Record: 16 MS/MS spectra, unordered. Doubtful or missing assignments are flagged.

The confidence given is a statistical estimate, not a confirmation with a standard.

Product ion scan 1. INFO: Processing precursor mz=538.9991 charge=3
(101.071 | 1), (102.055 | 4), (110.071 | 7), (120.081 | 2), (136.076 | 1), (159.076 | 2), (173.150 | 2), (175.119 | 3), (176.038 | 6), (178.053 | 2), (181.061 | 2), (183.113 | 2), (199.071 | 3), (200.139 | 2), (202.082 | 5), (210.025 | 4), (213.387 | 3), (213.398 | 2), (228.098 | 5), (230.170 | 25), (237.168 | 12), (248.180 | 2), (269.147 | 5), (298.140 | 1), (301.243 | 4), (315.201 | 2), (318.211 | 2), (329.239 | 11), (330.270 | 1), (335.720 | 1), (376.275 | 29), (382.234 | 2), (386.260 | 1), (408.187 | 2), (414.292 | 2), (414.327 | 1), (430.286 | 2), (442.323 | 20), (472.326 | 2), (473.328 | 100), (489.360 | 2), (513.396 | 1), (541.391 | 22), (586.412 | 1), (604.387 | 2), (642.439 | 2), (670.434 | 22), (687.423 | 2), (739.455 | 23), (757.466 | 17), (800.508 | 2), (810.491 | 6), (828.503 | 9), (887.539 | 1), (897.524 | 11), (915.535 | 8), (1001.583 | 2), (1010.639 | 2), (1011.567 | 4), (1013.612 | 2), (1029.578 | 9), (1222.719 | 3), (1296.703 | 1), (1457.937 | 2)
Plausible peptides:
* [TMT6plex]-VIVESASNIPK[TMT6plex] - very strong
Share of listed intensity explained: 80% | Bonds covered: 10 of 10
Peak assignments:
mz,ion
102.055,imm E
159.076,int. SA
202.082,int. SN
230.170,cleaved tag
237.168,y2^2
301.243,a1
329.239,b1
376.275,y1
414.327,a2
442.323,b2
473.328,y2
513.396,a3
541.391,b3
586.412,y3
642.439,a4
670.434,b4
739.455,b5-H2O
757.466,b5
800.508,a6
810.491,b6-H2O
828.503,b6
887.539,a7
897.524,b7-H2O
915.535,b7
1001.583,a8
1011.567,b8-H2O
1029.578,b8

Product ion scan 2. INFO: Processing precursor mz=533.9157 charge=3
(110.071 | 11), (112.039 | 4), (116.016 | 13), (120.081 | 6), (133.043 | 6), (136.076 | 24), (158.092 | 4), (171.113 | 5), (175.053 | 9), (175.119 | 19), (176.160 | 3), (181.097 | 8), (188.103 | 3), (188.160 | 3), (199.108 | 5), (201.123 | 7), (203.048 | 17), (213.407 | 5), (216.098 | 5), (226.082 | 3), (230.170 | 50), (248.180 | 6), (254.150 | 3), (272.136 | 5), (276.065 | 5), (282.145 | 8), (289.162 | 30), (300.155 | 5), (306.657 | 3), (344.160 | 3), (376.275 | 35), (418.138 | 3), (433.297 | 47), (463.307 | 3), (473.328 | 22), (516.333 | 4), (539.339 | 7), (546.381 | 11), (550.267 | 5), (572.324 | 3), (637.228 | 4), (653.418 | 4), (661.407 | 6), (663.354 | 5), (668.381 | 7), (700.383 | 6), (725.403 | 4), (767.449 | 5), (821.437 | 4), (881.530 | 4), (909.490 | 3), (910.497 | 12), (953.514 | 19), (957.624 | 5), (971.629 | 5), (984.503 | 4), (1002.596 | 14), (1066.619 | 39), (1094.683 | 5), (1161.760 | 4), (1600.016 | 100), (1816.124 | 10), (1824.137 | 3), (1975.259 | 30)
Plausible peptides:
* [Acetyl]-C[Carbamidomethyl]NTPTYC[Carbamidomethyl]DLGK[TMT6plex] - very strong
Share of listed intensity explained: 32% | Bonds covered: 8 of 10
Peak assignments:
mz,ion
133.043,imm C(cam)
136.076,imm Y
175.053,a1
203.048,b1
230.170,cleaved tag
282.145,int. TPT-H2O
300.155,int. TPT
376.275,y1
418.138,b3
433.297,y2
546.381,y3
637.228,int. PTYC[Carbamidomethyl]D
661.407,y4
821.437,y5
984.503,y6

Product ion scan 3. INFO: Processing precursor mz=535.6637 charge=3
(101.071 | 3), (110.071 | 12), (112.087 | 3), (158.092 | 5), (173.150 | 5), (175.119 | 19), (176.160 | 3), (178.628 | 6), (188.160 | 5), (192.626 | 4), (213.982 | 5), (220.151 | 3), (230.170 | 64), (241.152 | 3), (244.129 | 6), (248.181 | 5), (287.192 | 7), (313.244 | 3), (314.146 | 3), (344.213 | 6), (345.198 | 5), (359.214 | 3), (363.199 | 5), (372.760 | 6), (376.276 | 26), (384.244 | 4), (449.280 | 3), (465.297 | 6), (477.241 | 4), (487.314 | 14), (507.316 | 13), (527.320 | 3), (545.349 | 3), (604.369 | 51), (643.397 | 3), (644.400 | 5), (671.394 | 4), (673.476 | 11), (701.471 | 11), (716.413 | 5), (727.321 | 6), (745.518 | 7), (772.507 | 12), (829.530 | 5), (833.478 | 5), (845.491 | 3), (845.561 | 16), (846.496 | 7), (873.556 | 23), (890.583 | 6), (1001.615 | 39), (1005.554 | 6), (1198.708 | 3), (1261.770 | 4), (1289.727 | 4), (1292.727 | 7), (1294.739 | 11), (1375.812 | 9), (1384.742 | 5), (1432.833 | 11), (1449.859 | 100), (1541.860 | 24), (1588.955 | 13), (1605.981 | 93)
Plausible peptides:
* [TMT6plex]-NK[TMT6plex]ATQPMK[TMT6plex] - very strong
Share of listed intensity explained: 37% | Bonds covered: 7 of 7
Peak assignments:
mz,ion
101.071,imm Q
230.170,cleaved tag
344.213,b1
376.276,y1
507.316,y2
604.369,y3
673.476,a2
701.471,b2
772.507,b3
833.478,y5
845.561,a4
873.556,b4
1001.615,b5
1261.770,y7

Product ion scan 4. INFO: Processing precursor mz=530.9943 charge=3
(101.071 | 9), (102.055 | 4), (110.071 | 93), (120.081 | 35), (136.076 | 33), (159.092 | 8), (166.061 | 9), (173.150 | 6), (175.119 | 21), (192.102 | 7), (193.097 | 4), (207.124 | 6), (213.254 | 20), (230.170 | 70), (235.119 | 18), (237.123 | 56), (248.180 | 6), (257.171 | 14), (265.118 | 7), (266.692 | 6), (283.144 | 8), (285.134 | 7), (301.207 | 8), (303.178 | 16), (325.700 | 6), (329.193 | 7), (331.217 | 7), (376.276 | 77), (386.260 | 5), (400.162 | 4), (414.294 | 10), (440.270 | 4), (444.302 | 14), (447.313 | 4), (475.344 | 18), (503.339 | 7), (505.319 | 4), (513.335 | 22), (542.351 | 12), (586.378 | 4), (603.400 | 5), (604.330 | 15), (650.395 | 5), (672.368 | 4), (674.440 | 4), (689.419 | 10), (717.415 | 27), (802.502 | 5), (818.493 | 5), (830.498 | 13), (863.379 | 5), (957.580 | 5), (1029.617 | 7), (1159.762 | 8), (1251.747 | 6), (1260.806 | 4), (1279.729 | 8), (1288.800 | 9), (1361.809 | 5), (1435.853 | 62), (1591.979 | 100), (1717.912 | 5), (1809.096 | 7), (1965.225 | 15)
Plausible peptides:
* [TMT6plex]-ALQFLK[TMT6plex]EQR - strong
Share of listed intensity explained: 22% | Bonds covered: 8 of 8
Peak assignments:
mz,ion
101.071,imm Q
102.055,imm E
120.081,imm F
175.119,y1
230.170,cleaved tag
301.207,b1
303.178,y2
414.294,b2
542.351,b3
689.419,b4
802.502,b5
1159.762,b6
1260.806,a7
1288.800,b7

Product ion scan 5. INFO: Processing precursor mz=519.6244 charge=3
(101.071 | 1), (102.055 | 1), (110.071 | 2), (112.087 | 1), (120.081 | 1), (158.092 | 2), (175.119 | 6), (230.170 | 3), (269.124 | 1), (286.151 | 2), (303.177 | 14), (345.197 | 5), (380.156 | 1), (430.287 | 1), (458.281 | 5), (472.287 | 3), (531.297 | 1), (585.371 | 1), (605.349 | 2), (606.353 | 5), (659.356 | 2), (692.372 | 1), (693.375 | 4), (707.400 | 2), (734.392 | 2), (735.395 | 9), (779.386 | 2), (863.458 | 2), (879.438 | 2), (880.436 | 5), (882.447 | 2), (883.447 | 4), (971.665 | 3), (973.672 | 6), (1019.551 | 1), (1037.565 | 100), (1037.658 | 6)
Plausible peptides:
* [TMT6plex]-TEAQANQISLPR - strong
Share of listed intensity explained: 10% | Bonds covered: 5 of 11
Peak assignments:
mz,ion
101.071,imm Q
102.055,imm E
112.087,imm R-NH3
158.092,y1-NH3
175.119,y1
230.170,cleaved tag
472.287,y4
531.297,b3
585.371,y5
659.356,b4

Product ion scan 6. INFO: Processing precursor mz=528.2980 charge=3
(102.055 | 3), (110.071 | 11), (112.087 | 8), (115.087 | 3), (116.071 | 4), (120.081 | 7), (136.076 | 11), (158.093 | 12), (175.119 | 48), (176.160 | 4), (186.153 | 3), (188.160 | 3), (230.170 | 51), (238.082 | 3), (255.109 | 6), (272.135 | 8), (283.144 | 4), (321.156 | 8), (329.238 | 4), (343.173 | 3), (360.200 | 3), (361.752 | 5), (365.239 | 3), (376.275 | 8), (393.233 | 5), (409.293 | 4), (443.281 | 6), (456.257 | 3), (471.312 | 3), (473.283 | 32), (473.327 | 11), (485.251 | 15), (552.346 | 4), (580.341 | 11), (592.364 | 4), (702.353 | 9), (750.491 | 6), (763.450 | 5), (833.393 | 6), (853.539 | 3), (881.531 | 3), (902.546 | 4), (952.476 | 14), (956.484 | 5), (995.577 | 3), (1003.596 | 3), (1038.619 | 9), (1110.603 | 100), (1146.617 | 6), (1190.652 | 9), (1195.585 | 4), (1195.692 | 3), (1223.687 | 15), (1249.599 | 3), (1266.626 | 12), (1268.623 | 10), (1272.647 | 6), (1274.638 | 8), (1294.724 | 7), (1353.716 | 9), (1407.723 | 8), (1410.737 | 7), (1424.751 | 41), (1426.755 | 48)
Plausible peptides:
* [TMT6plex]-YK[TMT6plex]MGGDIANR - very strong
Share of listed intensity explained: 51% | Bonds covered: 8 of 9
Peak assignments:
mz,ion
112.087,imm R-NH3
136.076,imm Y
158.093,y1-NH3
175.119,y1
230.170,cleaved tag
272.135,y2-NH3
343.173,y3-NH3
360.200,y3
365.239,a1
393.233,b1
456.257,y4-NH3
473.283,y4
702.353,y7
750.491,b2
833.393,y8
853.539,a3
881.531,b3
995.577,b5
1110.603,b6
1190.652,y9
1195.692,a7
1223.687,b7
1294.724,b8

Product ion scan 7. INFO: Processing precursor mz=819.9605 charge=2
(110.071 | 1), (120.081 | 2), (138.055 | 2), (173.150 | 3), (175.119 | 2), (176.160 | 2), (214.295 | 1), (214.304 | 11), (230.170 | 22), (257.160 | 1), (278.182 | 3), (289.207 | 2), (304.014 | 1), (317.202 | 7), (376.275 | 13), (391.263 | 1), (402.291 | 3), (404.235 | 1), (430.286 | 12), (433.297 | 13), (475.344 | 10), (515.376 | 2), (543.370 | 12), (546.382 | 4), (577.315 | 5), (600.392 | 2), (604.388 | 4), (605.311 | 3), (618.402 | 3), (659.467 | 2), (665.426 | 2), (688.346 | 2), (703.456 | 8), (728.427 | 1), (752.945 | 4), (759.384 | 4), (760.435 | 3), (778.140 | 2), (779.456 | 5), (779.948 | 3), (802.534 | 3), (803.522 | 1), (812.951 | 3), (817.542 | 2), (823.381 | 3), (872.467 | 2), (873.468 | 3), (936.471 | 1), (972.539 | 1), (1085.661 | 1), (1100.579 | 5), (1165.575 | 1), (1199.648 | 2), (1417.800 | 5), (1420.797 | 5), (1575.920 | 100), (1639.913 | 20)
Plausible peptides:
* [TMT6plex]-SSSNM[Oxidation]AIVEVK[TMT6plex] - very strong
Share of listed intensity explained: 28% | Bonds covered: 8 of 10
Peak assignments:
mz,ion
230.170,cleaved tag
289.207,a1
317.202,b1
376.275,y1
404.235,b2
475.344,y2
577.315,a4
604.388,y3
605.311,b4
688.346,b5-CH4SO
703.456,y4
759.384,b6-CH4SO
823.381,b6
872.467,b7-CH4SO
936.471,b7
1100.579,b9-CH4SO
1199.648,b10-CH4SO

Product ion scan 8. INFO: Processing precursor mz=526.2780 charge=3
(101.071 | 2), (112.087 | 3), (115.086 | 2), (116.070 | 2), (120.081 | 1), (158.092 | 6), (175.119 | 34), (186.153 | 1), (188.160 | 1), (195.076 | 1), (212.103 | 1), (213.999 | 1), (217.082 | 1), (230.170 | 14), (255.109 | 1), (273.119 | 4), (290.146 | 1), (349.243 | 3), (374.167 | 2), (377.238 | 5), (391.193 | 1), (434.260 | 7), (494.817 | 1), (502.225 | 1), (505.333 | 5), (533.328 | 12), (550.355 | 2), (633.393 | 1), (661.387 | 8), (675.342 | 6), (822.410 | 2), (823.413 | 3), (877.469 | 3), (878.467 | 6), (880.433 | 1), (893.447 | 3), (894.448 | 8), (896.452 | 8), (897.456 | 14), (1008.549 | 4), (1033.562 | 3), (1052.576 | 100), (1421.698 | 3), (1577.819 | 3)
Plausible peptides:
* [TMT6plex]-FYSEK[TMT6plex]EC[Carbamidomethyl]R - weak
Peak assignments:
mz,ion
112.087,imm R-NH3
120.081,imm F
158.092,y1-NH3
175.119,y1
230.170,cleaved tag
349.243,a1
377.238,b1

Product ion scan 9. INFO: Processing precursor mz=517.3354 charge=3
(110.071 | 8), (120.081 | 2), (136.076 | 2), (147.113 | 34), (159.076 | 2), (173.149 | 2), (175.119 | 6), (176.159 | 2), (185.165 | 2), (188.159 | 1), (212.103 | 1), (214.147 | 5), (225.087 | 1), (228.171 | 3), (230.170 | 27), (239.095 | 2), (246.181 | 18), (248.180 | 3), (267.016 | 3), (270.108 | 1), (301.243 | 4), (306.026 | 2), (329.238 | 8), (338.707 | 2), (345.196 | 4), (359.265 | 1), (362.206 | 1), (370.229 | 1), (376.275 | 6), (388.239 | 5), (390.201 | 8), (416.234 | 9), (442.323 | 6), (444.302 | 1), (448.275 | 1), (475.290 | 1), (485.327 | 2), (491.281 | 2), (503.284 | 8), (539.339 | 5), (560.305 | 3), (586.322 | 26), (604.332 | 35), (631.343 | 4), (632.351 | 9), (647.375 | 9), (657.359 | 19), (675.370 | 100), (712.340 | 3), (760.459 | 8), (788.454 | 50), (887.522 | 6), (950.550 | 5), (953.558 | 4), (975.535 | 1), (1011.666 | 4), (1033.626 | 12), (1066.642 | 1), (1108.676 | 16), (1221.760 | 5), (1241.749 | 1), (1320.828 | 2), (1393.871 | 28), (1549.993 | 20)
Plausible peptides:
* [TMT6plex]-VIPK[TMT6plex]DYK[TMT6plex] - strong
Share of listed intensity explained: 18% | Bonds covered: 4 of 6
Peak assignments:
mz,ion
136.076,imm Y
230.170,cleaved tag
301.243,a1
329.238,b1
370.229,y5^3
376.275,y1
442.323,b2
539.339,y2
1011.666,b5
1108.676,y5
1221.760,y6
1549.993,parent

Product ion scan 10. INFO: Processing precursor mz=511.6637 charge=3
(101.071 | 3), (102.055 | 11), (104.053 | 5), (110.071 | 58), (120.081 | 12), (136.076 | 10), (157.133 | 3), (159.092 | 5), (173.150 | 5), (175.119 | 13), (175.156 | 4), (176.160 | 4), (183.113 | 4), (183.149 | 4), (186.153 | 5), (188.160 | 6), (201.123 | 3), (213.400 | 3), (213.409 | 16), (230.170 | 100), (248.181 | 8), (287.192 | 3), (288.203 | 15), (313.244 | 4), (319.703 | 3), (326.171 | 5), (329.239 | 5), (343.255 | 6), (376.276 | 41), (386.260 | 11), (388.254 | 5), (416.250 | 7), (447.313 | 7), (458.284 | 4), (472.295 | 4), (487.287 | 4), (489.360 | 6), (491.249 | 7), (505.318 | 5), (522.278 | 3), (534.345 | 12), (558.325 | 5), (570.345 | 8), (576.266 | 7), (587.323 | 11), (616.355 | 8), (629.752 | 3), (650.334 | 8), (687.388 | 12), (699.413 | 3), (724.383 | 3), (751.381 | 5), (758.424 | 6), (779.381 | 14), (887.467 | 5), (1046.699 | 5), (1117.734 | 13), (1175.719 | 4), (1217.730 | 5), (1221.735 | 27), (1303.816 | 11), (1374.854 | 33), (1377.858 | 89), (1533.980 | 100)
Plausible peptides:
* [TMT6plex]-WAALK[TMT6plex]EK[TMT6plex] - strong
Share of listed intensity explained: 25% | Bonds covered: 5 of 6
Peak assignments:
mz,ion
102.055,imm E
159.092,imm W
230.170,cleaved tag
376.276,y1
388.254,a1
416.250,b1
487.287,b2
505.318,y2
558.325,b3
1046.699,y5
1117.734,y6

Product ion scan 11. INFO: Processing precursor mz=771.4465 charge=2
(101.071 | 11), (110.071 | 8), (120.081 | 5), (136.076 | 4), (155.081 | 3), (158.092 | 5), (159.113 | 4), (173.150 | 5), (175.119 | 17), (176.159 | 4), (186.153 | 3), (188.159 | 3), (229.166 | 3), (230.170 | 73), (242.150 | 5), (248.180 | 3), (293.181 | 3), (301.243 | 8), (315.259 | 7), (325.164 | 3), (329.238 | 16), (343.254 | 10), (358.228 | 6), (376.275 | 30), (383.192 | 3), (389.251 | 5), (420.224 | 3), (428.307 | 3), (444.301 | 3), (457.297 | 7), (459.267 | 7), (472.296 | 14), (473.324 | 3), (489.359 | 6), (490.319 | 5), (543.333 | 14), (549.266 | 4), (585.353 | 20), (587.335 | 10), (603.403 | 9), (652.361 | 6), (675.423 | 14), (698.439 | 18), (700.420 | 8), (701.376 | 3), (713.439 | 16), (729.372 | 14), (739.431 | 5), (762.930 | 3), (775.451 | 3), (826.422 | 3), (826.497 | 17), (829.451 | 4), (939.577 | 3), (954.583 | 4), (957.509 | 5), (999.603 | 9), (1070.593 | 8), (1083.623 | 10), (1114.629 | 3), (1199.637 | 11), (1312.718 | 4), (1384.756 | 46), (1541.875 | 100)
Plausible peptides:
* [TMT6plex]-LELQLQEVQGR - very strong
Share of listed intensity explained: 46% | Bonds covered: 7 of 10
Peak assignments:
mz,ion
101.071,imm Q
158.092,y1-NH3
175.119,y1
230.170,cleaved tag
315.259,a1
343.254,b1
444.301,a2
459.267,y4
472.296,b2
713.439,b4
762.930,parent-NH3^2
829.451,y7
954.583,b6
957.509,y8
1070.593,y9
1083.623,b7
1199.637,y10
1541.875,parent

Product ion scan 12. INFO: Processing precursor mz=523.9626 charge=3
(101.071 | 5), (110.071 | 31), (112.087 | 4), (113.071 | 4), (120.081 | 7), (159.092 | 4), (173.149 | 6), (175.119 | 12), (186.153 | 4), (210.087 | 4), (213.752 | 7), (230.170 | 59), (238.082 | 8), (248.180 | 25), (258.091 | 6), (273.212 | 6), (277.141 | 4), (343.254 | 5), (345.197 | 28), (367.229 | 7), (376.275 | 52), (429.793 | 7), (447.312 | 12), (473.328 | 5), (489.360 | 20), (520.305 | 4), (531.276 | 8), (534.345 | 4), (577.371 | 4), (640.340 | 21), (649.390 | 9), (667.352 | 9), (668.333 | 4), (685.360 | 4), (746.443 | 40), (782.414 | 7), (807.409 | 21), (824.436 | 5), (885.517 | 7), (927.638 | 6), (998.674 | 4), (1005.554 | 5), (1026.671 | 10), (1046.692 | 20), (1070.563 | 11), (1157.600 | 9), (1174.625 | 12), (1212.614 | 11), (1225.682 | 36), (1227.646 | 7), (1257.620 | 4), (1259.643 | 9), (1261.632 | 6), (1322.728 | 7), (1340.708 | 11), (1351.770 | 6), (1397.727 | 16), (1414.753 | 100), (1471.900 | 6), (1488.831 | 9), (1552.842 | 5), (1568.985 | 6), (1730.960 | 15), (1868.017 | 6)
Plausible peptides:
* [TMT6plex]-DWHRPC[Carbamidomethyl]LK[TMT6plex] - very strong
Share of listed intensity explained: 43% | Bonds covered: 7 of 7
Peak assignments:
mz,ion
110.071,imm H
112.087,imm R-NH3
159.092,imm W
230.170,cleaved tag
345.197,b1
376.275,y1
489.360,y2
520.305,y6^2
531.276,b2
640.340,a3
649.390,y3
668.333,b3
746.443,y4
807.409,b4-NH3
824.436,b4
885.517,y5-NH3
1225.682,y7

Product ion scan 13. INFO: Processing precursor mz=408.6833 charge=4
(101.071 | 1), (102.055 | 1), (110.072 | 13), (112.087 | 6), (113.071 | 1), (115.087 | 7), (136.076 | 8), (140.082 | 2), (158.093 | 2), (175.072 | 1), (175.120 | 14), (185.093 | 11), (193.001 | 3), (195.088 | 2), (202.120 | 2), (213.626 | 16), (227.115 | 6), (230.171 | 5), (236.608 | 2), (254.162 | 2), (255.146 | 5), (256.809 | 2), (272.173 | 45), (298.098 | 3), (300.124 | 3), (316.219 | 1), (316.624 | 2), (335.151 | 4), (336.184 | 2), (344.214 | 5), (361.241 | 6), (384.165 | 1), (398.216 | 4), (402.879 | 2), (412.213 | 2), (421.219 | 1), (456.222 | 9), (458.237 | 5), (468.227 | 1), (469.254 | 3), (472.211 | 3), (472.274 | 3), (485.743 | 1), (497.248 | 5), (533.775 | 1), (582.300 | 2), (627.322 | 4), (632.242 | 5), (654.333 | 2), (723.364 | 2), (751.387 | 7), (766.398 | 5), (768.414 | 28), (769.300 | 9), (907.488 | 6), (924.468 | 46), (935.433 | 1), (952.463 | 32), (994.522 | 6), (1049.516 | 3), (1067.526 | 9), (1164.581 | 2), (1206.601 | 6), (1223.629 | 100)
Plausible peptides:
* [TMT6plex]-NQNNYHC[Carbamidomethyl]HC[Carbamidomethyl]R - strong
Share of listed intensity explained: 17% | Bonds covered: 7 of 9
Peak assignments:
mz,ion
101.071,imm Q
110.072,imm H
112.087,imm R-NH3
136.076,imm Y
158.093,y1-NH3
175.120,y1
230.171,cleaved tag
236.608,y3^2
316.219,a1
316.624,y4^2
335.151,y2
344.214,b1
472.211,y3
472.274,b2
632.242,y4
769.300,y5

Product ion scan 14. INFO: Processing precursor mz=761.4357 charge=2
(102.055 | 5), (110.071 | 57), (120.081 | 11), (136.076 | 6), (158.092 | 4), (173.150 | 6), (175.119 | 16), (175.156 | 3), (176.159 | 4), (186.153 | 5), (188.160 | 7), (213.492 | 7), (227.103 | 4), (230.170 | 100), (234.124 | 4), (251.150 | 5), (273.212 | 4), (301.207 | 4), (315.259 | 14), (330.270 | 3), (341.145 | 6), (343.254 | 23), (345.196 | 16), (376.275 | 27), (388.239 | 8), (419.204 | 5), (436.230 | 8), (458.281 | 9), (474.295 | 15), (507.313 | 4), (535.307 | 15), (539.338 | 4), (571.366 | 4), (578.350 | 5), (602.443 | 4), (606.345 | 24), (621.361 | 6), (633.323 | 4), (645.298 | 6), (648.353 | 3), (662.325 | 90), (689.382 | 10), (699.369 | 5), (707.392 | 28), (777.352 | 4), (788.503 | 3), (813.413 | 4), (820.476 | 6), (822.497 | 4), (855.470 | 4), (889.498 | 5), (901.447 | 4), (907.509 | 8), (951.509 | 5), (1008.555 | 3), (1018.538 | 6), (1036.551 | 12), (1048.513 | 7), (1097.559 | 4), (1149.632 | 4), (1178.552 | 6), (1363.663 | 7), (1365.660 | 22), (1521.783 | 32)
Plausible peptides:
* [TMT6plex]-DLLGENFQK[TMT6plex] - weak
* [TMT6plex]-DILMTQSQK[TMT6plex] - very weak
Peak assignments, assuming the first:
mz,ion
102.055,imm E
120.081,imm F
230.170,cleaved tag
345.196,b1
376.275,y1
458.281,b2
571.366,b3
951.509,y6
1018.538,b7

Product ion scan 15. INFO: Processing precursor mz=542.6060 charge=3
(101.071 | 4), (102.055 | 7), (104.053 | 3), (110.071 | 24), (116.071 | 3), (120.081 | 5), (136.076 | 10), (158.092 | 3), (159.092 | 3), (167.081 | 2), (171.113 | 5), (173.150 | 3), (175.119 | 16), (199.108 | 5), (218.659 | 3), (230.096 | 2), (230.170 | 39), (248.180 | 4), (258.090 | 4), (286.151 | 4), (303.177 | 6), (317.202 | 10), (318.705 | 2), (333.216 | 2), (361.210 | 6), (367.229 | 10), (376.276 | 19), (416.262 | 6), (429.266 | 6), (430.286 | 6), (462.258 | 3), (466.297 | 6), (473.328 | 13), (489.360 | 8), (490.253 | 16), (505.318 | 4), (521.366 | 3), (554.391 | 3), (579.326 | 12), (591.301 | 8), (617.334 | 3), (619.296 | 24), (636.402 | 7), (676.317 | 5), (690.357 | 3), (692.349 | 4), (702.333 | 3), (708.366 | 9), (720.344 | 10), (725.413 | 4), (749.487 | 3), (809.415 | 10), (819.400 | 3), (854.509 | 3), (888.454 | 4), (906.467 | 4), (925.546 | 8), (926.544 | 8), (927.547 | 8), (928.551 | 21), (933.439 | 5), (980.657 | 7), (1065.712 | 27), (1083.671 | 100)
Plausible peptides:
* [TMT6plex]-MEETPTEYLQR - very strong
Share of listed intensity explained: 37% | Bonds covered: 10 of 10
Peak assignments:
mz,ion
101.071,imm Q
102.055,imm E
104.053,imm M
136.076,imm Y
158.092,y1-NH3
175.119,y1
230.170,cleaved tag
286.151,y2-NH3
303.177,y2
333.216,a1
361.210,b1
416.262,y3
462.258,a2
490.253,b2
579.326,y4
591.301,a3
619.296,b3
690.357,y5-H2O
692.349,a4
702.333,b4-H2O
708.366,y5
720.344,b4
809.415,y6
888.454,y7-H2O
906.467,y7

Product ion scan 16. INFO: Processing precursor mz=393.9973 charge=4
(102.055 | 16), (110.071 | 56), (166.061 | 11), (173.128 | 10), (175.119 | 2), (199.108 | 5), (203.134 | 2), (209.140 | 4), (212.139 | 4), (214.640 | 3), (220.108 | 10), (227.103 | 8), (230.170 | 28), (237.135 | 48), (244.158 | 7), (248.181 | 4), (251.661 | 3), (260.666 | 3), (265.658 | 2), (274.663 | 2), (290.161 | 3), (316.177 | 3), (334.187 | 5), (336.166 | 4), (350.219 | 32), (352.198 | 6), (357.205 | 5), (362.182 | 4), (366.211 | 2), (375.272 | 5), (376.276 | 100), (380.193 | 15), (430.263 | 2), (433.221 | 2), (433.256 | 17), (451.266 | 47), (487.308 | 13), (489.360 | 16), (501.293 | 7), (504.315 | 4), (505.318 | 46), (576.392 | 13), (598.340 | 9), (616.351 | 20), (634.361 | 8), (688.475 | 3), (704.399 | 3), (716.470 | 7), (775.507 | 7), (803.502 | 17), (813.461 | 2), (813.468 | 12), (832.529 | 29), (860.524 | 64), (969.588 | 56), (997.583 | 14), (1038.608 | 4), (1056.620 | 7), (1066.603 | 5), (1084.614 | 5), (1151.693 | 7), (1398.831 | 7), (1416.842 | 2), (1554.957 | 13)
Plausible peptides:
* [TMT6plex]-K[TMT6plex]ESGHSLK[TMT6plex] - very strong
Share of listed intensity explained: 50% | Bonds covered: 6 of 7
Peak assignments:
mz,ion
102.055,imm E
110.071,imm H
230.170,cleaved tag
376.276,y1
489.360,y2
576.392,y3
688.475,a2
716.470,b2
775.507,a3
803.502,b3
832.529,a4
860.524,b4
969.588,a5
997.583,b5
1056.620,a6
1066.603,b6-H2O
1084.614,b6

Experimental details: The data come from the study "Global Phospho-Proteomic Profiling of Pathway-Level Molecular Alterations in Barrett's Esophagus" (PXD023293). Sample source (organism): Homo sapiens. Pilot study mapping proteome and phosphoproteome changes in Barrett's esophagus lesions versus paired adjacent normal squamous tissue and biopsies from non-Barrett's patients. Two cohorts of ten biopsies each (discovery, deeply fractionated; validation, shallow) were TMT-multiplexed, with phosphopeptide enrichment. The enzyme used for digestion was trypsin. The instrument was Q Exactive HF-X. Processing: isotope clusters collapsed and converted to charge 1; other peaks left as measured.